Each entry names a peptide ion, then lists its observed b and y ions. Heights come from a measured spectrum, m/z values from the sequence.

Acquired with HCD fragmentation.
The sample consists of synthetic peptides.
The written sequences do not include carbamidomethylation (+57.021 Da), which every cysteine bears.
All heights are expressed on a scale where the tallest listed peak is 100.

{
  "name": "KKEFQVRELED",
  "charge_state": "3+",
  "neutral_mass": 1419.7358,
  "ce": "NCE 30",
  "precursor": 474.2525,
  "mz": [129.10, 134.04, 257.20, 263.09, 267.16, 386.24, 458.77, 523.29, 579.84, 644.36, 661.32, 760.38],
  "int": [46, 100, 5, 4, 2, 4, 4, 28, 78, 80, 7, 5],
  "assignment": ["b2^2+", "y1", "b2", "y2", "b4^2+", "b3", "b7^2+", "b8^2+", "b9^2+", "b10^2+", "y5", "y6"]
}

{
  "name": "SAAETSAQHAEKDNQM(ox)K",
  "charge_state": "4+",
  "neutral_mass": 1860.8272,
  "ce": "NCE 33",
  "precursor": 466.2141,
  "mz": [147.11, 159.08, 230.11, 294.15, 390.19, 460.20, 468.22, 490.23, 501.90, 536.25, 558.76, 622.79, 651.28, 658.31, 701.82, 752.35, 779.37, 816.87, 908.41, 979.45, 1116.51],
  "int": [15, 100, 12, 15, 2, 2, 15, 12, 10, 12, 31, 8, 10, 29, 52, 60, 8, 10, 10, 17, 8],
  "assignment": ["y1", "b2", "b3", "y2", "y6^2+", "b5", "y12^3+", "y8^2+", "y13^3+", "y4", "y9^2+", "y10^2+", "y5", "y11^2+", "y12^2+", "y13^2+", "y6", "y14^2+", "y7", "y8", "y9"]
}

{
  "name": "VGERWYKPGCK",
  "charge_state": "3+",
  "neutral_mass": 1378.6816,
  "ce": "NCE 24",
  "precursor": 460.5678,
  "mz": [147.11, 157.10, 231.11, 286.14, 295.16, 307.14, 364.16, 442.24, 460.24, 508.77, 547.78, 589.31, 612.30, 628.32, 640.81, 791.38, 919.48],
  "int": [4, 5, 23, 1, 2, 4, 5, 2, 19, 4, 8, 6, 12, 6, 100, 41, 11],
  "assignment": ["y1", "b2", "y4^2+", "b3", "y5^2+", "y2", "y3", "b4", "b7^2+", "b8^2+", "y8^2+", "y5", "y9^2+", "b5", "y10^2+", "b6", "b7"]
}

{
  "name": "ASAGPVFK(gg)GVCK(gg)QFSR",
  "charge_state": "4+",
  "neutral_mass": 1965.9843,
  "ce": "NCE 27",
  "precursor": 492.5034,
  "mz": [159.08, 175.12, 262.15, 287.14, 384.19, 390.21, 409.22, 446.56, 465.25, 470.23, 483.26, 495.59, 519.76, 520.26, 537.28, 548.27, 560.96, 579.97, 603.65, 630.32, 632.66, 669.34, 742.88, 779.42, 792.41, 840.94, 869.45, 939.45, 1038.51, 1095.54],
  "int": [41, 8, 17, 7, 4, 16, 36, 5, 10, 38, 12, 12, 11, 7, 31, 43, 100, 61, 26, 6, 11, 63, 96, 16, 24, 28, 27, 23, 4, 17],
  "assignment": ["b2", "y1", "y2", "b4", "b5", "y5^2+", "y3", "y9^3+", "b9^2+", "y6^2+", "b6", "y10^3+", "y7^2+", "b13^3+", "y4", "y8^2+", "y12^3+", "y13^3+", "y14^3+", "b7", "y15^3+", "y9^2+", "y10^2+", "y5", "y11^2+", "y12^2+", "y13^2+", "y6", "y7", "y8"]
}

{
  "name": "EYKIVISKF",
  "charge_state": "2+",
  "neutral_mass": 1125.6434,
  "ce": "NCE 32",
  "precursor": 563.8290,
  "mz": [166.09, 293.11, 294.18, 381.21, 417.78, 421.21, 481.29, 494.30, 499.31, 534.29, 593.37, 633.36, 706.45, 746.44, 833.48, 834.54, 997.61],
  "int": [100, 11, 55, 74, 22, 16, 27, 42, 14, 35, 69, 32, 50, 14, 14, 36, 4],
  "assignment": ["y1", "b2", "y2", "y3", "y7^2+", "b3", "b8^2+", "y4", "y8^2+", "b4", "y5", "b5", "y6", "b6", "b7", "y7", "y8"]
}

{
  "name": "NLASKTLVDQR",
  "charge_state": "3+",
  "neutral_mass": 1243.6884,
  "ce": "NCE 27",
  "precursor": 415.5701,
  "mz": [175.12, 209.61, 257.65, 259.14, 299.17, 303.18, 315.68, 364.72, 418.20, 473.77, 509.29, 514.30, 517.27, 565.83, 615.35, 630.36, 728.43, 731.40],
  "int": [8, 1, 1, 7, 4, 100, 1, 2, 80, 3, 5, 3, 89, 7, 11, 27, 15, 43],
  "assignment": ["y1", "y3^2+", "b5^2+", "y4^2+", "b3", "y2", "y5^2+", "b7^2+", "y3", "y8^2+", "y9^2+", "b5", "y4", "y10^2+", "b6", "y5", "b7", "y6"]
}

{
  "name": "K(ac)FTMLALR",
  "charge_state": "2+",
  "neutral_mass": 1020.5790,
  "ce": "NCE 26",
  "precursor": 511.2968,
  "mz": [175.12, 288.20, 318.18, 359.24, 419.23, 472.32, 550.27, 603.36, 663.35, 704.41, 734.39, 851.48],
  "int": [7, 4, 26, 11, 13, 13, 2, 18, 2, 100, 1, 22],
  "assignment": ["y1", "y2", "b2", "y3", "b3", "y4", "b4", "y5", "b5", "y6", "b6", "y7"]
}

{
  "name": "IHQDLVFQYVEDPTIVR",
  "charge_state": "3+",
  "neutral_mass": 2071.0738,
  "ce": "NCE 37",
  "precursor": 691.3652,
  "mz": [175.12, 251.15, 274.19, 293.19, 379.21, 387.27, 427.23, 488.32, 494.24, 585.37, 607.32, 700.40, 706.39, 829.44, 853.46, 928.51, 981.52, 1091.57, 1144.58],
  "int": [10, 10, 4, 4, 6, 2, 1, 3, 14, 100, 18, 10, 31, 20, 7, 11, 7, 8, 2],
  "assignment": ["y1", "b2", "y2", "y5^2+", "b3", "y3", "b7^2+", "y4", "b4", "y5", "b5", "y6", "b6", "y7", "b7", "y8", "b8", "y9", "b9"]
}